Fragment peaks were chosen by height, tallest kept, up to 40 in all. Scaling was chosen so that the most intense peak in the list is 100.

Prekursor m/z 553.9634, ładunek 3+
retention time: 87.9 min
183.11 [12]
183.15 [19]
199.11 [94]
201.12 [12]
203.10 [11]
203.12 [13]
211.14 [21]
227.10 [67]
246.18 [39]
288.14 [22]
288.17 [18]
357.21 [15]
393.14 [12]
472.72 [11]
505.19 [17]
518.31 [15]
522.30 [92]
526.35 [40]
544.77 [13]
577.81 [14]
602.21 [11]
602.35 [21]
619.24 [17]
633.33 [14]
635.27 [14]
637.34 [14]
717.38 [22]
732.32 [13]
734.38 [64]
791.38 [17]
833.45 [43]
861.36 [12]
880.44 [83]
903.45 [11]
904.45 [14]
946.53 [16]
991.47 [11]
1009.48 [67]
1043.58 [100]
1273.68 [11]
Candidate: VGMVTEPLVTDSQKR
Est. probability: 99%
Other candidates: none in contention
Modified residues: none; Formula: C70H122N20O24S; Matched intensity: 36%; Bond coverage: 8 of 14; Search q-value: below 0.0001; From protein: ExbD/TolR family protein (CT0634, Q8KEQ2); Location: 125-139; Taxon: Chlorobaculum tepidum; Measured neutral mass: 1658.868 Da; Order not fixed by the main ion series: V1-M3, T5-E6, S12-R15
Assigned peaks:
1043.58 y9
522.30 y9(2+)
734.38 y6
833.45 y7
288.14 b3
946.53 y8
518.31 y4
637.34 y11(2+)
633.33 y5
577.81 y10-H2O(2+)
1273.68 y11

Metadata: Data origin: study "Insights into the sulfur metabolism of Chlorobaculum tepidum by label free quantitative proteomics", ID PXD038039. organism=Chlorobaculum tepidum TLS. Experimental condition: material: whole cell lysate; time: 40 hours post incubation. The enzyme used for digestion was trypsin. MS/MS fragmentation: HCD.